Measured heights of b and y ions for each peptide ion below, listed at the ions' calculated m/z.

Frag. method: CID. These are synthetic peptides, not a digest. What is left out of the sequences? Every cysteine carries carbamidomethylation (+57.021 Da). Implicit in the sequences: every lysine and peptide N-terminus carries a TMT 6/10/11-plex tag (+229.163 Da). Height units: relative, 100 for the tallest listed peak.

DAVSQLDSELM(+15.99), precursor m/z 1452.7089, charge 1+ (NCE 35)
```
416.234,3 b2
515.303,13 b3
602.335,7 b4
730.393,19 b5
843.477,23 b6
938.414,1 y8
958.504,100 b7
1045.536,18 b8
1108.519,2 y10
1174.579,85 b9
1287.663,100 b10
```

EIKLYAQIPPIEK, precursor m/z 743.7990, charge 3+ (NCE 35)
```
358.231,3 y4(2+)
359.213,1 b1
376.276,7 y1
406.758,25 y5(2+)
471.823,2 b4(2+)
472.297,4 b2
505.318,5 y2
553.355,4 b5(2+)
588.873,5 b6(2+)
618.402,3 y3
644.379,2 y9(2+)
652.903,39 b7(2+)
700.921,5 y10(2+)
709.445,100 b8(2+)
715.455,14 y4
757.971,2 b9(2+)
812.508,62 y5
879.550,4 y11(2+)
925.592,5 y6
927.561,4 b12(2+)
936.092,1 y12(2+)
1124.688,2 y8
1304.798,3 b7
1417.882,8 b8
```

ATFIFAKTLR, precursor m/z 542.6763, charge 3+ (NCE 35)
```
175.119,18 y1
288.203,5 y2
301.207,9 b1
373.758,2 y4(2+)
389.251,3 y3
402.255,9 b2
409.276,4 y5(2+)
482.811,11 y6(2+)
549.323,22 b3
612.887,11 y8(2+)
619.389,61 b7(2+)
662.407,46 b4
663.411,49 y9(2+)
669.913,100 b8(2+)
726.455,67 b9(2+)
746.509,2 y4
809.476,9 b5
817.546,6 y5
880.513,5 b6
964.614,6 y6
1077.698,2 y7
```

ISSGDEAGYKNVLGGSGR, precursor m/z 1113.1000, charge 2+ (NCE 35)
```
343.254,8 b1
376.194,4 y4
430.286,6 b2
433.215,11 y5
517.318,5 b3
546.299,11 y6
574.340,4 b4
645.368,5 y7
668.880,2 y11(2+)
689.367,100 b5
704.399,13 y12(2+)
733.898,2 b10(2+)
759.411,22 y8
768.920,43 y13(2+)
790.920,6 b11(2+)
818.409,30 b6
826.434,9 y14(2+)
840.454,7 b12(2+)
854.944,8 y15(2+)
889.446,14 b7
896.996,13 b13(2+)
898.460,10 y16(2+)
925.507,5 b14(2+)
941.976,24 y17(2+)
946.468,7 b8
954.017,3 b15(2+)
997.533,5 b16(2+)
1026.044,15 b17(2+)
1116.669,7 y9
1279.732,7 y10
1336.753,19 y11
1407.791,35 y12
1466.789,12 b10
1536.833,88 y13
1580.832,8 b11
1651.860,6 y14
1679.901,9 b12
1708.882,8 y15
1792.984,16 b13
1795.914,7 y16
1850.006,4 b14
1882.946,30 y17
1907.027,1 b15
```

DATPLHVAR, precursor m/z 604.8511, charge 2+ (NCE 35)
```
175.119,10 y1
246.156,3 y2
298.187,1 y5(2+)
345.224,56 y3
346.714,1 y6(2+)
416.234,17 b2
432.756,100 y8(2+)
482.283,41 y4
517.282,56 b3
614.335,1 b4
692.420,41 y6
727.419,48 b5
793.468,19 y7
864.505,58 y8
963.546,14 b7
1034.583,32 b8
```

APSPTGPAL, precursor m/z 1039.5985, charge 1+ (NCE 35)
```
300.192,2 y3
301.207,5 b1
357.213,5 y4
398.260,2 b2
458.261,2 y5
485.292,27 b3
555.314,63 y6
642.346,7 y7
683.393,29 b5
739.398,100 y8
740.414,42 b6
837.467,3 b7
908.504,37 b8
```

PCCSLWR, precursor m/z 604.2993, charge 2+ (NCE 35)
```
175.119,8 y1
327.223,7 b1
361.198,6 y2
441.191,1 y6(2+)
474.282,7 y3
487.254,13 b2
561.314,20 y4
647.284,6 b3
721.345,11 y5
734.316,24 b4
847.400,100 b5
881.376,10 y6
1033.480,41 b6
```

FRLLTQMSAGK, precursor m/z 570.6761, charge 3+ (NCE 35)
```
188.642,2 y1(2+)
267.173,7 b2(2+)
323.716,4 b3(2+)
376.276,16 y1
377.239,5 b1
380.258,5 b4(2+)
430.781,8 b5(2+)
433.297,85 y2
494.811,72 b6(2+)
504.334,66 y3
532.802,1 y8(2+)
533.340,2 b2
560.331,40 b7(2+)
589.344,6 y9(2+)
591.366,100 y4
603.847,41 b8(2+)
639.366,27 b9(2+)
646.424,1 b3
667.395,13 y10(2+)
722.407,40 y5
759.508,9 b4
850.465,5 y6
860.556,6 b5
951.513,4 y7
988.614,15 b6
1064.597,2 y8
1119.655,4 b7
1177.681,2 y9
1206.687,1 b8
1277.724,2 b9
1334.745,2 b10
```